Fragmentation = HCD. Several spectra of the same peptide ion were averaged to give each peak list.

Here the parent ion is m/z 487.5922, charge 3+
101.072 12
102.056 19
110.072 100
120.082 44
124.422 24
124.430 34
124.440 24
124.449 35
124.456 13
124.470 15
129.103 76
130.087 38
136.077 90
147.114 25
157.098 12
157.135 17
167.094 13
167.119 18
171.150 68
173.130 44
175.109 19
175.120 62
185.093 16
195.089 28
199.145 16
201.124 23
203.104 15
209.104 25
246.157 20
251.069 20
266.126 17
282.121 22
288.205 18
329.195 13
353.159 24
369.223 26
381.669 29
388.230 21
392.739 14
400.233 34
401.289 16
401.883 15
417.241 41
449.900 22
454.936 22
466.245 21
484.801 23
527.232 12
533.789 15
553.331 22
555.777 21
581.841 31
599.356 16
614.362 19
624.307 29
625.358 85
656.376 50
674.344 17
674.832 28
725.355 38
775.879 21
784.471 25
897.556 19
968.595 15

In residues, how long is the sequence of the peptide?
Length: 13 residues.

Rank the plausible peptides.
* LSGHALKGS(+79.97)EIIR	99%

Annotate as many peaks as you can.
* 110.072 = immonium H
* 625.358 = y12-H3PO4++
* 175.120 = y1
* 656.376 = y6-H3PO4
* 173.130 = a2
* 417.241 = b9-H3PO4++
* 581.841 = y11-H3PO4++
* 784.471 = y7-H3PO4
* 353.159 = internal-SGHA
* 201.124 = b2
* 484.801 = y9-H3PO4++
* 282.121 = internal-SGH
* 553.331 = y10-H3PO4++
* 454.936 = precursor-H3PO4+++
* 449.900 = y12+++
* 466.245 = b5
* 102.056 = immonium E
* 897.556 = y8-H3PO4
* 288.205 = y2
* 674.344 = y12++
* 266.126 = internal-GHA
* 599.356 = y5-H3PO4
* 401.289 = y3
* 533.789 = y9++
* 968.595 = y9-H3PO4
* 401.883 = y10+++
* 392.739 = y7-H3PO4++